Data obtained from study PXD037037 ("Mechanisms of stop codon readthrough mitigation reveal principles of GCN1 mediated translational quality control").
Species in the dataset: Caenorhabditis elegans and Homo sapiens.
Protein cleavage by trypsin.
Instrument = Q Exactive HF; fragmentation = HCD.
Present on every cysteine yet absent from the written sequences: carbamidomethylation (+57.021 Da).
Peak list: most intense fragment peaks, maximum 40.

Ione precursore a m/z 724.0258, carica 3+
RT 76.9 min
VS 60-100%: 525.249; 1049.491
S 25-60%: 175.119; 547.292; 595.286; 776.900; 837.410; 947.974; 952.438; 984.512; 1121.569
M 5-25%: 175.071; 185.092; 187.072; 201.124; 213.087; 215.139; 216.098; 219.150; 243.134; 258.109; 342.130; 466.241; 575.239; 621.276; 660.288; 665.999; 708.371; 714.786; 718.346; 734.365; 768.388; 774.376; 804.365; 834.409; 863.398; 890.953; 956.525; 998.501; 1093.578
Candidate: SSTNLDRPLHPDEIEQYR (prob. 0.99)
Modifications: none | Error: +4.8 ppm | Intensity explained: 82% | Cleavages seen: 14 of 17 | Measured neutral mass: 2169.056 Da
Interpreted peaks:
| m/z | ion |
|---|---|
| 175.07 | b2 |
| 175.12 | y1 |
| 185.09 | PD-CO internal |
| 213.09 | PD internal |
| 215.14 | EI-CO internal |
| 216.10 | TN internal |
| 243.13 | EI internal |
| 258.11 | b3-H2O |
| 342.13 | PDE internal |
| 466.24 | y3 |
| 525.25 | y8++ |
| 595.29 | y4 |
| 666.00 | y16+++ |
| 708.37 | y5 |
| 718.35 | parent-NH3+++ |
| 768.39 | y12-NH3++ |
| 774.38 | b7 |
| 776.90 | y12++ |
| 834.41 | y13++ |
| 837.41 | y6 |
| 890.95 | y14++ |
| 947.97 | y15++ |
| 952.44 | y7 |
| 984.51 | b9 |
| 998.50 | y16++ |
| 1049.49 | y8 |
| 1093.58 | a10 |
| 1121.57 | b10 |